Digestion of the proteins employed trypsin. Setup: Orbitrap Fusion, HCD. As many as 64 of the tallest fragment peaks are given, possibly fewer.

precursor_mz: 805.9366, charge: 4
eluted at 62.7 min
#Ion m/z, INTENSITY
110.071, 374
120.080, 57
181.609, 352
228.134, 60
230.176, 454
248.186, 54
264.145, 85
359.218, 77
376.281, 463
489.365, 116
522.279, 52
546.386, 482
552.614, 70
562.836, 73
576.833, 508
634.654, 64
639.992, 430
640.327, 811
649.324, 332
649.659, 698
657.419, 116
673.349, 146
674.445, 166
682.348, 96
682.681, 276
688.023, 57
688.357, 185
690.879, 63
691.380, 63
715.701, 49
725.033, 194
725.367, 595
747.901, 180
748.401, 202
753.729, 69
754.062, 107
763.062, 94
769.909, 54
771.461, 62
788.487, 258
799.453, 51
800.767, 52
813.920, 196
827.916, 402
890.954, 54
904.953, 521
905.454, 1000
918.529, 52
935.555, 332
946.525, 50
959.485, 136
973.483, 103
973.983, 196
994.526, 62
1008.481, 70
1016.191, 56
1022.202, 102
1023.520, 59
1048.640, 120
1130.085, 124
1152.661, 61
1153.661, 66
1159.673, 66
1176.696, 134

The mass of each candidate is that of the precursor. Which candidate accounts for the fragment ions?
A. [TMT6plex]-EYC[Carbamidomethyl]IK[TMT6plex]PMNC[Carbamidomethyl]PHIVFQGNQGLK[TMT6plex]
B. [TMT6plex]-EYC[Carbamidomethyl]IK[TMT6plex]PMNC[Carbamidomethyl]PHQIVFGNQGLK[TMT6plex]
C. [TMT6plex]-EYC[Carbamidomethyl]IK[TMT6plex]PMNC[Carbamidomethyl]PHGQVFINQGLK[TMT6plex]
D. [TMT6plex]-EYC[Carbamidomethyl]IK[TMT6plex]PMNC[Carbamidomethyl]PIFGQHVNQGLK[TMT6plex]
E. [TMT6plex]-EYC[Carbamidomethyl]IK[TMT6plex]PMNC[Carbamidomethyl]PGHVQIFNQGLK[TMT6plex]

Option: E; peptide: [TMT6plex]-EYC[Carbamidomethyl]IK[TMT6plex]PMNC[Carbamidomethyl]PGHVQIFNQGLK[TMT6plex].

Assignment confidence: confident
Fragment assignments: 376.281 y1, 489.365 y2, 546.386 y3, 674.445 y4, 788.487 y5, 935.555 y6, 1048.640 y7, 1176.696 y8, 359.218 b1, 522.279 b2, 1152.661 b5, 576.833 b5 2+, 690.879 b7 2+, 747.901 b8 2+, 827.916 b9 2+, 904.953 b11 2+, 973.483 b12 2+, 649.324 b12 3+, 682.348 b13 3+, 725.033 b14 3+, 657.419 y4-NH3, 771.461 y5-NH3, 918.529 y6-NH3, 1159.673 y8-NH3, 228.134 int VQ, 110.071 immonium H, 120.080 immonium F, 649.659 b12 3+ iso1, 691.380 b7 2+ iso1, 748.401 b8 2+ iso1, 905.454 b11 2+ iso1, 973.983 b12 2+ iso1, 1153.661 b5 iso1